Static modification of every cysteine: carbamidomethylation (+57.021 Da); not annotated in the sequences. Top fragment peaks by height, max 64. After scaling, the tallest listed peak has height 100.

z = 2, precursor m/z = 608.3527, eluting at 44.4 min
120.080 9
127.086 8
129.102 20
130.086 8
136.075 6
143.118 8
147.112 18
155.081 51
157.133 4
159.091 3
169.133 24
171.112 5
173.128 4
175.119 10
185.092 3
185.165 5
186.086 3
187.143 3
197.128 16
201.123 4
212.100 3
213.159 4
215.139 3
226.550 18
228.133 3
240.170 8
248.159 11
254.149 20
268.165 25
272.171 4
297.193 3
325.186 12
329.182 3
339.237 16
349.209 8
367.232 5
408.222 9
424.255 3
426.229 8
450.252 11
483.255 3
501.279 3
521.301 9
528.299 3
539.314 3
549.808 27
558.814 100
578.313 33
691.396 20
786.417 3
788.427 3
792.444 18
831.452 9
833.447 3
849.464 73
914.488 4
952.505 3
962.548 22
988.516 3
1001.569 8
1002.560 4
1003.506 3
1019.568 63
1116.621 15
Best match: VPGLGTIGATTTK (prob. 99%)
Mods: none
Formula: C53H94N14O18
Calculated monoisotopic mass: 1214.6871 Da
Cleavages seen: 11 of 12
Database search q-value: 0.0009
Measured neutral mass: 1214.691 Da
Fragment matches: 127.086 int. PG-CO, 129.102 y1-H2O, 130.086 y1-NH3, 143.118 int. GL-CO, 147.112 y1, 155.081 int. PG, 169.133 a2, 171.112 int. GL, 187.143 int. TI-CO, 197.128 b2, 215.139 int. TI, 228.133 int. GLG, 248.159 y2, 254.149 b3, 268.165 int. PGL, 325.186 int. PGLG, 329.182 int. GLGT, 339.237 a4, 349.209 y3, 367.232 b4, 424.255 b5, 450.252 y4, 501.279 y11-H2O^2, 539.314 int. PGLGTI, 549.808 y12-H2O^2, 558.814 y12^2, 578.313 y6, 691.396 y7, 792.444 y8, 831.452 y9-H2O, 849.464 y9, 962.548 y10, 1019.568 y11, 1116.621 y12

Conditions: Proteins recovered from the wall material of a royal tomb were analysed by metaproteomics, without prior assumptions, to identify proteins and their taxonomic origins and so reconstruct the materials used in consecration rituals. One wall sample was prepared with short or long SDS-PAGE migration, with or without cysteine-modifying reagents. Sample details: material: tomb wall material. For digestion, trypsin was used. Instrument: Orbitrap Exploris 480 (fragmentation by HCD).